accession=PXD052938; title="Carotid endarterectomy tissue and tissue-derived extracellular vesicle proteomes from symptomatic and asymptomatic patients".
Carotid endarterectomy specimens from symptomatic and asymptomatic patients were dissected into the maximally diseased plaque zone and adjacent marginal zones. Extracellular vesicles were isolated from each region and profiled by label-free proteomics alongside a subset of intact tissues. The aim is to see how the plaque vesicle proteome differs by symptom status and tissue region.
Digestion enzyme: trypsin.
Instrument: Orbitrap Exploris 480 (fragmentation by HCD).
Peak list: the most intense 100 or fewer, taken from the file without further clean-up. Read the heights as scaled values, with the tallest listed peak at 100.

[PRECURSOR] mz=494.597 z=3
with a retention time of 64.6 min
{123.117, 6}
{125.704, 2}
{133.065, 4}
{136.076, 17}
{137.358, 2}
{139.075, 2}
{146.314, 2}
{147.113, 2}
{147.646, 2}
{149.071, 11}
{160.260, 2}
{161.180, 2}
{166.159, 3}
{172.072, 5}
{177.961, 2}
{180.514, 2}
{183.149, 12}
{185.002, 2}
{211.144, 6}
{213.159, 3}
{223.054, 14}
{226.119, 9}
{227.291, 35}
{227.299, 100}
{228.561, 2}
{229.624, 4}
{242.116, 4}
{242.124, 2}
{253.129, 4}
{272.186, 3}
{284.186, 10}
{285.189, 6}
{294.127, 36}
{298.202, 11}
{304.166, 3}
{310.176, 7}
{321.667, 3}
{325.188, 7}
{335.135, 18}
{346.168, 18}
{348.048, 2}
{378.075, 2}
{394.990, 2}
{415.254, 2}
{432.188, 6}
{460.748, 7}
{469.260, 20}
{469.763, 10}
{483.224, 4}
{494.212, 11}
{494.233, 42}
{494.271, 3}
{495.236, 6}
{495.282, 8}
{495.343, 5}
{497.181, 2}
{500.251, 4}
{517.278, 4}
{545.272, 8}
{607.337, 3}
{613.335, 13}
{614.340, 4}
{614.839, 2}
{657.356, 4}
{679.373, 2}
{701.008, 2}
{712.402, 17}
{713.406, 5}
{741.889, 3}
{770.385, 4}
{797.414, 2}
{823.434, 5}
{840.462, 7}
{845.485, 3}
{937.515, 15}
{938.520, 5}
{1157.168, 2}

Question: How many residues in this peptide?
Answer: Residues: 12.

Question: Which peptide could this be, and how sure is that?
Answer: NGYPIPQVIW(kyn)YK
How sure: 90%

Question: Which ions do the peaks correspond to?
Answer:
- 136.08: Y immonium
- 147.11: y1
- 172.07: b2
- 242.12: y3-NH3++
- 310.18: y2
- 325.19: internal PQV
- 335.14: b3
- 432.19: b4
- 460.75: y7-NH3++
- 469.26: y7++
- 469.76: y7++ 13C
- 483.22: y3-NH3
- 500.25: y3
- 517.28: a5
- 545.27: b5
- 613.34: y4
- 614.34: y4 13C
- 712.40: y5
- 713.41: y5 13C
- 770.39: b7
- 823.43: y6-NH3
- 840.46: y6
- 937.52: y7
- 938.52: y7 13C